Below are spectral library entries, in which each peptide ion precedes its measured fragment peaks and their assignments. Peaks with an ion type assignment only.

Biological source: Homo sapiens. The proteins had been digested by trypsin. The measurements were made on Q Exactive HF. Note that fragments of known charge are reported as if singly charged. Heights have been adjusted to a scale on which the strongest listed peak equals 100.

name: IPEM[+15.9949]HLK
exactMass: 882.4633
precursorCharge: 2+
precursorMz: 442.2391
moz: [147.113,183.150,211.144,260.197,376.692,397.255,480.296,511.200,544.292,560.284,596.285,624.281,655.323,673.339,706.389,770.387]
relInt: [13,3,2,4,5,5,4,7,7,7,5,11,2,10,63,100]
annotation: ["y_1+","a_2+","b_2+","y_2+","y_6-H2O++","y_3+","y_4-CH4SO+","internal-PEM[+15.9949]H","y_4+","b_5-CH4SO+","a_5+","b_5+","y_5-H2O+","y_5+","y_6-CH4SO+","y_6+"]
Confidence in the match: firm, 99%

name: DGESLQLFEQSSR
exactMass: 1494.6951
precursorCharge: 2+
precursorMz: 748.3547
moz: [173.055,173.129,175.118,187.071,201.122,242.149,284.085,302.097,349.184,371.117,477.240,606.282,753.349,866.436,976.481,994.490,1107.572,1194.596]
relInt: [16,8,37,11,11,13,12,20,11,16,25,35,100,95,15,71,12,34]
annotation: ["b_2+","internal-SL-CO","y_1+","internal-GE","internal-SL","internal-LQ","b_3-H2O+","b_3+","y_3+","b_4-H2O+","y_4+","y_5+","y_6+","y_7+","y_8-H2O+","y_8+","y_9+","y_10+"]
Confidence in the match: firm, 99%